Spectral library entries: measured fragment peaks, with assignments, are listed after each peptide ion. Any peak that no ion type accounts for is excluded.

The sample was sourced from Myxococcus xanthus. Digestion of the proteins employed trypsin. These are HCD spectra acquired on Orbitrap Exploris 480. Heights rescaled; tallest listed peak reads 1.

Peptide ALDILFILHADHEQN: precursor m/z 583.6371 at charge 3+
[300.155, 1.00] b(3)
[782.890, 0.98] y(13)^2+
[850.340, 0.93] y(7)
[342.203, 0.85] internal-LDI
[963.426, 0.84] y(8)
[668.834, 0.71] y(11)^2+
[489.268, 0.60] internal-DILF
[261.160, 0.49] internal-LF
[612.295, 0.49] y(10)^2+
[1076.521, 0.39] y(9)
[946.409, 0.35] y(8)-NH3
[1223.589, 0.32] y(10)
[713.285, 0.32] y(6)
[774.390, 0.29] y(13)-NH3^2+
[538.761, 0.29] y(9)^2+
[725.371, 0.26] y(12)^2+
[716.868, 0.26] y(12)-NH3^2+
[603.784, 0.24] y(10)-NH3^2+
[374.244, 0.24] internal-ILF
[527.221, 0.21] y(4)
[261.124, 0.17] y(2)
[832.341, 0.16] y(7)-H2O
[642.248, 0.15] y(5)
[425.674, 0.15] y(7)^2+
[833.326, 0.15] y(7)-NH3
[453.174, 0.15] internal-ADHE
[1059.480, 0.13] y(9)-NH3
[413.240, 0.13] b(4)
[482.223, 0.13] y(8)^2+
[473.711, 0.12] y(8)-NH3^2+
Chance of being right: 99%